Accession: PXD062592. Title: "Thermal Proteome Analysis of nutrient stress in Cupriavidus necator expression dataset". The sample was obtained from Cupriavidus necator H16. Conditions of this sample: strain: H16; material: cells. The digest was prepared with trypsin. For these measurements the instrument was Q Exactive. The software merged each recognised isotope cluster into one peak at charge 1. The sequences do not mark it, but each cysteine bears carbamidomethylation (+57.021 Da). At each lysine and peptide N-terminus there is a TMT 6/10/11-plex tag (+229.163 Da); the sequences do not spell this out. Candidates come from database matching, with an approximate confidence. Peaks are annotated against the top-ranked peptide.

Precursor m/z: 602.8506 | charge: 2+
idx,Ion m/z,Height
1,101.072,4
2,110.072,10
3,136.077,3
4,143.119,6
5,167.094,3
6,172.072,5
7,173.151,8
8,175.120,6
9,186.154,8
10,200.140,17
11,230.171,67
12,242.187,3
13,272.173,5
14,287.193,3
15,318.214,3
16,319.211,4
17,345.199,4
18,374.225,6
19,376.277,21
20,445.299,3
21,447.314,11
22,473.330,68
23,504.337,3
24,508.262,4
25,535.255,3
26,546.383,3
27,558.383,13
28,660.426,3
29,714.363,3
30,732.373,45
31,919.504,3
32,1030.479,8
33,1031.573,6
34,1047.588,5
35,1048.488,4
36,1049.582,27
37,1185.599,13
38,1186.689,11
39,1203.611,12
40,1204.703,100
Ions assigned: y1 = 376.28, y2 = 473.33, b1 = 287.19, b2 = 374.23, b6 = 732.37, b6-H2O = 714.36, a3 = 445.30, prec = 1204.70, cleaved tag = 230.17
Likeliest peptide: GSVSGDPK
Reliability: fairly confident, 95%
Mods: only the fixed ones
Molecular formula: C46[13C]8H91N11[15N]2O17
Share of listed intensity explained: 59%
Backbone bonds with an ion: 4 of 7
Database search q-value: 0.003
Species: Cupriavidus necator
Order taken from the database: V3-D6